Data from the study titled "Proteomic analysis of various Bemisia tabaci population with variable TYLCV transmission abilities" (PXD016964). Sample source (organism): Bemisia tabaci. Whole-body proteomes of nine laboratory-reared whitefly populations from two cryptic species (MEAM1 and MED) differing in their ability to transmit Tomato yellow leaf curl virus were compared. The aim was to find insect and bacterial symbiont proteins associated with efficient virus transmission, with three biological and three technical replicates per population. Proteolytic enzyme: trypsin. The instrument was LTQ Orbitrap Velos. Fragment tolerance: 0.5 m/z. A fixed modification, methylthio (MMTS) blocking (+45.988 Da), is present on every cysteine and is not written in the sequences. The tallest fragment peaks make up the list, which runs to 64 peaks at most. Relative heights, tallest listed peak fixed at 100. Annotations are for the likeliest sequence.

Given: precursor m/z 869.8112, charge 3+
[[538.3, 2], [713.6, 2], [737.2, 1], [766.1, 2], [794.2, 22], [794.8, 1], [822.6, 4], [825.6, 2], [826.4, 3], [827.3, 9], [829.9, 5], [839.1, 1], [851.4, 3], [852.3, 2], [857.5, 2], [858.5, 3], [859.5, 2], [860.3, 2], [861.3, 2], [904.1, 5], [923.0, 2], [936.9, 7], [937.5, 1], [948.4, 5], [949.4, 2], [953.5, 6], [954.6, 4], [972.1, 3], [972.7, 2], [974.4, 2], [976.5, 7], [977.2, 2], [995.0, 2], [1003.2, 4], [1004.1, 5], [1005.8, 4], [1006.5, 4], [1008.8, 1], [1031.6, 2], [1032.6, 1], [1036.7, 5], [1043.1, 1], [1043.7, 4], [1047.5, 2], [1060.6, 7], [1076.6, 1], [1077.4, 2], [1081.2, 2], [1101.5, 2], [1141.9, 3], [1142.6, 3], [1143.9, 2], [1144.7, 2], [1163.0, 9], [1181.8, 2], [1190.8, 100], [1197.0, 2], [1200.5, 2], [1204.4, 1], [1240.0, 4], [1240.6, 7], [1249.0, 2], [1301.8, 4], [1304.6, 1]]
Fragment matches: 851.4 (y6), 948.4 (y7), 822.6 (y13 2+), 904.1 (y14 2+), 953.5 (y15 2+), 1003.2 (y16 2+), 1190.8 (y19 2+), 794.2 (y19 3+), 827.3 (y20 3+), 1036.7 (b17 2+), 852.3 (y6 13C), 949.4 (y7 13C)
Match: KVPYDVVYINLVQKPEWFLEK - 0.99
Modifications: none | Calculated monoisotopic mass: 2606.4148 Da | Error: -1.2 ppm | Intensity explained: 53% | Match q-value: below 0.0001 | Precursor neutral mass: 2606.412 Da | Residues the ladder does not order: P3-D5, I9-K14, E16-W17, F18-K21